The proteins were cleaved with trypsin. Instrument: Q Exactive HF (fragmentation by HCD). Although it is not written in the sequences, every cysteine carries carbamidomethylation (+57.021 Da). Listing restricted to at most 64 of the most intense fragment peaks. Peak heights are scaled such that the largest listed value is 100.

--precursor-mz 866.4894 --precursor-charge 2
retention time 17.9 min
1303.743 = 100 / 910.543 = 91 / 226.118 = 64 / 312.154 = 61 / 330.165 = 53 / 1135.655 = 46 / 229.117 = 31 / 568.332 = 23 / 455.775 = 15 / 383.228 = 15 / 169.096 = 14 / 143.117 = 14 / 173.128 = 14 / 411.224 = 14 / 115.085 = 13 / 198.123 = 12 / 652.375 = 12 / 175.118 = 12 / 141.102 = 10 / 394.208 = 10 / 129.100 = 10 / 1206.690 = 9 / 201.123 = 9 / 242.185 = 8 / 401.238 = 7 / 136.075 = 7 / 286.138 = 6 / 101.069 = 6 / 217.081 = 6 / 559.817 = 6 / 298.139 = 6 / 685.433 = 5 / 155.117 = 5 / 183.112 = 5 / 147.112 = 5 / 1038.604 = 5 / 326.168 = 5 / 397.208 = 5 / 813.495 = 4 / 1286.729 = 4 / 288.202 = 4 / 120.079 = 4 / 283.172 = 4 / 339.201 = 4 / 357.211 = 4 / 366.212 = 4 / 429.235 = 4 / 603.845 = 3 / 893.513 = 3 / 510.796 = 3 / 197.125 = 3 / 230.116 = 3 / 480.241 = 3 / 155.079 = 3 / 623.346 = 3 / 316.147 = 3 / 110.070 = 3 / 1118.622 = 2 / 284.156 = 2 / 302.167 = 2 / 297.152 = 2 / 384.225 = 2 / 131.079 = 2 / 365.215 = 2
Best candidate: LDTVPAPQPGAGQLVLR
Assignment confidence: 0.99
PTMs: none
Calculated mass: 1730.9679 Da
Cleavages seen: 11 of 16
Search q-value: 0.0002
Annotated peaks: 101.069 immonium Q, 141.102 internal PA-CO, 169.096 internal PA, 175.118 y1, 198.123 internal PQ-CO, 201.123 a2, 217.081 internal DT, 226.118 internal PQ, 229.117 b2, 288.202 y2, 297.152 internal APQ, 298.139 internal DTV-H2O, 302.167 a3, 312.154 b3-H2O, 316.147 internal DTV, 330.165 b3, 365.215 internal VPAP, 394.208 internal PAPQ, 401.238 a4, 411.224 b4-H2O, 429.235 b4, 455.775 y9²⁺, 559.817 y11-NH3²⁺, 568.332 y11²⁺, 603.845 y12²⁺, 652.375 y13²⁺, 685.433 y6, 813.495 y8, 893.513 y9-NH3, 910.543 y9, 1038.604 y10, 1118.622 y11-NH3, 1135.655 y11, 1206.690 y12, 1303.743 y13